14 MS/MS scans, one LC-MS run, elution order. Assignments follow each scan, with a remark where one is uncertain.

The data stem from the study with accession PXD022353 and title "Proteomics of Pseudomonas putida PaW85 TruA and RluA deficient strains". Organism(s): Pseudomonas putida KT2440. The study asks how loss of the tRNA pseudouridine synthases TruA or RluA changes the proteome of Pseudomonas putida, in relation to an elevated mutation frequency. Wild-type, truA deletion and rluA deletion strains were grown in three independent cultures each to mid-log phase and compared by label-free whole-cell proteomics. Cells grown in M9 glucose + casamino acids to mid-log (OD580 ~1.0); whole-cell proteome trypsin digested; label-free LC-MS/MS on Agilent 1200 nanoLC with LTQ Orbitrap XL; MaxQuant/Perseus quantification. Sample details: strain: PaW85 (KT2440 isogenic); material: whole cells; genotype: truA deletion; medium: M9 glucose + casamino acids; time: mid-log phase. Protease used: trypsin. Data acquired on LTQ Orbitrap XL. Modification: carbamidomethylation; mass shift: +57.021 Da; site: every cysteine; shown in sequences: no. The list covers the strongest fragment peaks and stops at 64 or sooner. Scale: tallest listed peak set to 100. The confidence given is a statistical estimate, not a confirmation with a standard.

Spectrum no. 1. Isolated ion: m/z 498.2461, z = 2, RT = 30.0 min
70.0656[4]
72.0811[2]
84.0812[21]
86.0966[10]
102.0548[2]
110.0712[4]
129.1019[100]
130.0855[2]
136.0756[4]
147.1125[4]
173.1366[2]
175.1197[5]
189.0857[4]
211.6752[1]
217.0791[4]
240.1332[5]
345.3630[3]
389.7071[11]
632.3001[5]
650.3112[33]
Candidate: no confident match

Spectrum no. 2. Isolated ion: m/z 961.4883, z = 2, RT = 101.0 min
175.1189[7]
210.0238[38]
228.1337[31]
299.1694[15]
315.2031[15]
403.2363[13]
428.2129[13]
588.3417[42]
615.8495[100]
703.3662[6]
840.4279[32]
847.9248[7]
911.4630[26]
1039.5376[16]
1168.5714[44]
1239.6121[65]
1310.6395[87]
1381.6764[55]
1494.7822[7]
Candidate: VQAELAAAEQAHDGTALAR
Certainty: 0.99
Mods: none; Chemical formula: C80H132N26O29; Calculated monoisotopic mass: 1920.9654 Da; Backbone bonds with an ion: 13 of 18; Protein's organism: Pseudomonas putida; Order taken from the database: V1-Q2, G14-A18
Peak assignments: 175.1189: y1; 588.3417: y6; 703.3662: y7; 840.4279: y8; 911.4630: y9; 1039.5376: y10; 1168.5714: y11; 1239.6121: y12; 1310.6395: y13; 1381.6764: y14; 1494.7822: y15; 847.9248: y17 2+; 228.1337: b2; 299.1694: b3; 428.2129: b4

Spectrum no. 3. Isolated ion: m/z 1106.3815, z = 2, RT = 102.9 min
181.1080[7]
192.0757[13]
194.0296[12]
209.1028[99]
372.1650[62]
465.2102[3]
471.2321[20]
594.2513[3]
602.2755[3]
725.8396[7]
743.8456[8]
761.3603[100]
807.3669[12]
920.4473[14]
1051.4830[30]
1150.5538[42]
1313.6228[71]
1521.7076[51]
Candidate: not identified

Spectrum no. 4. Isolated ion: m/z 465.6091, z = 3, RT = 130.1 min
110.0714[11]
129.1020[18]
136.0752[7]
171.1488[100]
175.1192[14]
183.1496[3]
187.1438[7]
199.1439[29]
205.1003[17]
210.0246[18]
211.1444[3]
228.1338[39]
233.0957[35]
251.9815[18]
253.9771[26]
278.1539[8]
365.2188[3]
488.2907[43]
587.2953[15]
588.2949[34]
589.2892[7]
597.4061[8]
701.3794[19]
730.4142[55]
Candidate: no confident match

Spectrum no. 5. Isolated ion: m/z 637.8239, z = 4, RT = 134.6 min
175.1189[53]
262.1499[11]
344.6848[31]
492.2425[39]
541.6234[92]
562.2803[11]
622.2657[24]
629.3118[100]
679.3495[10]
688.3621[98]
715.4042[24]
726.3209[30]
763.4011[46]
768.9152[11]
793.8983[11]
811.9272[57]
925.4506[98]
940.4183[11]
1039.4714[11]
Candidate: unidentified

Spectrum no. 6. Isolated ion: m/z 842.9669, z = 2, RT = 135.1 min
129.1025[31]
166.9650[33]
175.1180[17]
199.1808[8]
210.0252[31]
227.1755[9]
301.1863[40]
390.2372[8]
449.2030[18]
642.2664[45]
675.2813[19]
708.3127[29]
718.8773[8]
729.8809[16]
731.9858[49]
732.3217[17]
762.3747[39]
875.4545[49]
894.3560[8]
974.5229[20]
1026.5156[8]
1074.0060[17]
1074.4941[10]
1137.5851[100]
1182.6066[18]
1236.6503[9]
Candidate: LIYLGVSHTLADTPGK
Certainty: 0.90
Mods: none; Chemical formula: C77H125N19O23; Calculated monoisotopic mass: 1683.9196 Da; Backbone bonds with an ion: 5 of 15; Protein's organism: Pseudomonas putida; Order taken from the database: G5-V6, S7-T13, P14-K16
Peak assignments: 301.1863: y3; 1026.5156: y10; 1182.6066: y12; 729.8809: y14 2+; 227.1755: b2; 390.2372: b3; 129.1025: y1-H2O; 199.1808: a2
Another precursor seems to contribute: FTAEVYVLSKEEGGR (2+), giving 175.1180: y1; 449.2030: b4; 762.3747: y7; 875.4545: y8; 974.5229: y9; 1137.5851: y10; 1236.6503: y11

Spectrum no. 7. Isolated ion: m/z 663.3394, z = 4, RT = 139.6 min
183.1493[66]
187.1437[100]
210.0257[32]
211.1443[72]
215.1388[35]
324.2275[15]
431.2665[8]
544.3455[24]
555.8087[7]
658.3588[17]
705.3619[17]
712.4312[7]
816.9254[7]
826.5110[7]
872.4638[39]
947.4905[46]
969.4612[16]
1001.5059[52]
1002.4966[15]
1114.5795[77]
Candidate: no confident match

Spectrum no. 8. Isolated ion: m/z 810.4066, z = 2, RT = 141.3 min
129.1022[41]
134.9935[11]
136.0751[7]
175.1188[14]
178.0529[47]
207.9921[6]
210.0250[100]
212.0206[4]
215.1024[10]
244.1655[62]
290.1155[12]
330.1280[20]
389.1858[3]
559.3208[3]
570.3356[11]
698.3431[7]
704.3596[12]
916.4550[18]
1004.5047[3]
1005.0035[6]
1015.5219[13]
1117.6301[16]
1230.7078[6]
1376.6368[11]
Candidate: DVDFKVFAGPANDPK
Certainty: 0.90
Mods: none; Chemical formula: C74H110N18O23; Calculated monoisotopic mass: 1618.7991 Da; Backbone bonds with an ion: 6 of 14; Protein's organism: Pseudomonas putida; Order taken from the database: D1-V2, F4-K5, F7-A8, G9-D13, P14-K15
Peak assignments: 244.1655: y2; 698.3431: y7; 916.4550: y9; 1015.5219: y10; 215.1024: b2; 330.1280: b3; 704.3596: b6; 1376.6368: b13; 129.1022: y1-H2O

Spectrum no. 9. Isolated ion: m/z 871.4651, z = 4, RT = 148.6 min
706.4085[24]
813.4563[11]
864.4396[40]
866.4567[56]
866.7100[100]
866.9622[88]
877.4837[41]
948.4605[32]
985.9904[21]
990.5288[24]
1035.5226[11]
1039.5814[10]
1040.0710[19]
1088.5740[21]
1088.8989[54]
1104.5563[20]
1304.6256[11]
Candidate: no confident match

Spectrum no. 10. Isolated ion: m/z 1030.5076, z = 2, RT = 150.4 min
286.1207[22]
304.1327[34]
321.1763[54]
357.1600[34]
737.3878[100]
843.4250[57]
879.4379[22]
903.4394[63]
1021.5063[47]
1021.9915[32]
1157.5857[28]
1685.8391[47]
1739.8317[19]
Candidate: AMTAPDGMIRIPLNEESSK
Certainty: 0.90
Mods: none; Chemical formula: C86H146N24O30S2; Calculated monoisotopic mass: 2059.0078 Da; Backbone bonds with an ion: 5 of 18; Protein's organism: Pseudomonas putida; Order taken from the database: A1-T3, P5-D6, G7-I11, P12-E16, S17-K19
Peak assignments: 321.1763: y3; 903.4394: y8; 737.3878: y13 2+; 1685.8391: y15; 843.4250: y15 2+; 304.1327: b3; 1157.5857: b11; 1739.8317: b16; 286.1207: b3-H2O; 357.1600: b4-H2O; 1021.5063: precursor-H2O 2+; 1021.9915: precursor-NH3 2+

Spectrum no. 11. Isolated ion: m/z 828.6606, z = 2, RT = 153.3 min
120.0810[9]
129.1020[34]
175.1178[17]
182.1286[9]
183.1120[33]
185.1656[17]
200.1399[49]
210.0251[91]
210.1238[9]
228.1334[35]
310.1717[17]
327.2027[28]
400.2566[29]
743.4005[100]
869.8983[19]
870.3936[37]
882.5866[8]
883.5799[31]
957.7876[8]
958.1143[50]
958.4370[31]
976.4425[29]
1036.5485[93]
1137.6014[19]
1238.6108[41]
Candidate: no confident match

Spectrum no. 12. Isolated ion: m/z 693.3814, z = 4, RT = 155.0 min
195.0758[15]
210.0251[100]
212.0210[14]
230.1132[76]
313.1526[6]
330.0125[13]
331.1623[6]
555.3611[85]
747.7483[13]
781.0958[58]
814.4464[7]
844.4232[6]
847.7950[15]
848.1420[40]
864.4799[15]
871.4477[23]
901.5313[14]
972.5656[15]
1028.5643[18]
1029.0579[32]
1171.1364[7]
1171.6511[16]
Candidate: TQTVTAIEQAHLMVHADQKIPAVLR
Certainty: 0.90
Mods: none; Chemical formula: C121H204N36O36S; Calculated monoisotopic mass: 2769.4960 Da; Backbone bonds with an ion: 6 of 24; Protein's organism: Pseudomonas putida; Order taken from the database: T1-Q2, T5-I7, E8-A10, H11-I20, P21-R25
Peak assignments: 555.3611: y5; 864.4799: y15 2+; 1028.5643: y18 2+; 1171.1364: y21 2+; 781.0958: y21 3+; 847.7950: y23 3+; 230.1132: b2; 331.1623: b3; 313.1526: b3-H2O; 1029.0579: y18 2+ isotope

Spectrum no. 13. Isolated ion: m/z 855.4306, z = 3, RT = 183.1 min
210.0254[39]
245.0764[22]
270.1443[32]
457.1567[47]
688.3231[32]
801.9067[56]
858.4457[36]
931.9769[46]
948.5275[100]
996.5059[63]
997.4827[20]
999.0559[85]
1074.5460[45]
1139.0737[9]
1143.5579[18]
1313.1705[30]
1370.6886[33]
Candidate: SSIEGVEFICANTDAQALKNIGAR
Certainty: 0.90
Mods: only the fixed ones; Chemical formula: C108H178N32O38S; Calculated monoisotopic mass: 2563.2701 Da; Backbone bonds with an ion: 6 of 23; Protein's organism: Pseudomonas putida; Order taken from the database: S1-I3, G5-V6, C10-R24
Peak assignments: 801.9067: y15 2+; 858.4457: y16 2+; 931.9769: y17 2+; 996.5059: y18 2+; 1074.5460: y20 2+; 1139.0737: y21 2+; 270.1443: b3-H2O

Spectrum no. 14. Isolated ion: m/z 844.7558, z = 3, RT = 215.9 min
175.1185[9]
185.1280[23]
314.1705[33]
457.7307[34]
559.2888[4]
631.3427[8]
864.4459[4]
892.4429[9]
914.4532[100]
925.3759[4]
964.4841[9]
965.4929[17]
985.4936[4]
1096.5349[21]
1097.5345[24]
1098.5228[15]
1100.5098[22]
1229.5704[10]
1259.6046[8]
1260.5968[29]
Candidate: TPHWALWLQGLEDAPADGQAVEK
Certainty: 0.90
Mods: none; Chemical formula: C115H170N30O35; Calculated monoisotopic mass: 2531.2445 Da; Backbone bonds with an ion: 6 of 22; Protein's organism: Pseudomonas putida; Order taken from the database: T1-W7, L8-L11, P15-D17, G18-K23
Peak assignments: 631.3427: y6; 914.4532: y9; 457.7307: y9 2+; 985.4936: y10; 1100.5098: y11; 1229.5704: y12; 892.4429: b7; 864.4459: a7; 185.1280: internal AL